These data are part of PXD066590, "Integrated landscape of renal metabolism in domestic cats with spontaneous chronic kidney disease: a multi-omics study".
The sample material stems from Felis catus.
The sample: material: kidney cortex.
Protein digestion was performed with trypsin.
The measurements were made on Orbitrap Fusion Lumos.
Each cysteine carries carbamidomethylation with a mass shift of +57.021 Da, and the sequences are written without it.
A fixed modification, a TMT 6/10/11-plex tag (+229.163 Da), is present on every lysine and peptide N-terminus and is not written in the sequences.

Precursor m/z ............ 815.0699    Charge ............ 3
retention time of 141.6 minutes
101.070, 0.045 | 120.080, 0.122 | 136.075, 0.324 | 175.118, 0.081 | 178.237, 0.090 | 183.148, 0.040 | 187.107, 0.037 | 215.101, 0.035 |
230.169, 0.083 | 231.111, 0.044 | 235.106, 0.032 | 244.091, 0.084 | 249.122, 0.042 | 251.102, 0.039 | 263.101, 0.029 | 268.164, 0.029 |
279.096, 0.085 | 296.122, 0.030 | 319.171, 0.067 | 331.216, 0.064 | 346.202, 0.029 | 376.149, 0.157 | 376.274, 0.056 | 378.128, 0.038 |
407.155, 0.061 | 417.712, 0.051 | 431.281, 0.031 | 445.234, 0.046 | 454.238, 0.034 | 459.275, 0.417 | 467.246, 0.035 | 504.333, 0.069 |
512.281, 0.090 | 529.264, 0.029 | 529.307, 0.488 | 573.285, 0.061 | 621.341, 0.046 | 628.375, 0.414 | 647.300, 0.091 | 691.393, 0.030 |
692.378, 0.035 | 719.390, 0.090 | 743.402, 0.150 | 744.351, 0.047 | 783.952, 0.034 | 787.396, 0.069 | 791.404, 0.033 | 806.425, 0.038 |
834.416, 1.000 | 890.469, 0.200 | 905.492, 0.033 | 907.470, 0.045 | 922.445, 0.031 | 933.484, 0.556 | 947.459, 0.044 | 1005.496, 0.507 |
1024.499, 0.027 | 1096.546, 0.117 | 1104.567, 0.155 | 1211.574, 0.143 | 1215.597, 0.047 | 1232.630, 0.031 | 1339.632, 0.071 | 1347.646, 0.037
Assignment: TQPYDVYDQVDFDVPIGSR, near certain, 99%
Elemental formula: C107[13C]4H164N25[15N]O36 | Monoisotopic mass: 2442.1906 Da | Bond coverage: 15 of 18 | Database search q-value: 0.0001 | From protein: NADH dehydrogenase [ubiquinone] iron-sulfur protein 2, mitochondrial (NDUFS2, A0ABI7XYQ6) | Protein's organism: Felis catus | Measured neutral mass: 2442.188 Da | Order not shown by the fragments: P3-Y4, P15-I16, G17-S18
Assigned peaks:
- 101.070: imm Q
- 120.080: imm F
- 136.075: imm Y
- 175.118: y1
- 187.107: internal DV-CO
- 215.101: internal DV
- 230.169: whole tag
- 235.106: internal DF-CO
- 244.091: internal DQ
- 251.102: internal YD-CO
- 263.101: internal DF
- 268.164: internal PIG
- 279.096: internal YD
- 319.171: y3
- 331.216: b1
- 376.149: internal PYD
- 378.128: internal DFD
- 407.155: internal YDQ
- 431.281: a2
- 459.275: b2
- 512.281: y5-NH3
- 529.307: y5
- 628.375: y6
- 691.393: a4
- 719.390: b4
- 743.402: y7
- 834.416: b5
- 890.469: y8
- 905.492: a6
- 933.484: b6
- 1005.496: y9
- 1096.546: b7
- 1104.567: y10
- 1211.574: b8
- 1215.597: y11-NH3
- 1232.630: y11
- 1339.632: b9
- 1347.646: y12
Likely also present: DLYANTVLSGGTTMYPGIADR, 3+, precursor 815.41. Ions: b3 621.341, b4 692.378, y7 791.404, b5 806.425, b6 907.470, y8 922.445